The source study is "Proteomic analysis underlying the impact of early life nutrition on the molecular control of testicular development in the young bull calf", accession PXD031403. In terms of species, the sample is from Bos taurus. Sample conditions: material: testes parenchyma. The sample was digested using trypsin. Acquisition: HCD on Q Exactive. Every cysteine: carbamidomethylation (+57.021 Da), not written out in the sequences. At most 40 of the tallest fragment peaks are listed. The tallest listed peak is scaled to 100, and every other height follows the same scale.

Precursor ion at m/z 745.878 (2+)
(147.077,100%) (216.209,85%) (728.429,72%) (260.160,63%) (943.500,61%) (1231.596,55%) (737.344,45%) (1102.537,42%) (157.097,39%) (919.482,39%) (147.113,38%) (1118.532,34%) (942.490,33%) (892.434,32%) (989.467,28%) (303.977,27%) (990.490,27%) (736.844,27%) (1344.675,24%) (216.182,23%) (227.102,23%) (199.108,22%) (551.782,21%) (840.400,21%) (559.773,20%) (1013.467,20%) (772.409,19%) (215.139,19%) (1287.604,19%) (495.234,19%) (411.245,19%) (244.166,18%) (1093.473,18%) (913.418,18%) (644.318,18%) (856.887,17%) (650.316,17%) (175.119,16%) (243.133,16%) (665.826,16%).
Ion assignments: 147.077 (y1), 260.160 (y2), 1231.596 (b10), 1102.537 (b9), 989.467 (b8), 1344.675 (b11), 551.782 (b9(2+)), 495.234 (b8(2+)), 243.133 (y2-NH3)
Call: KVEFQENNIELQ
Confidence: moderate, 70%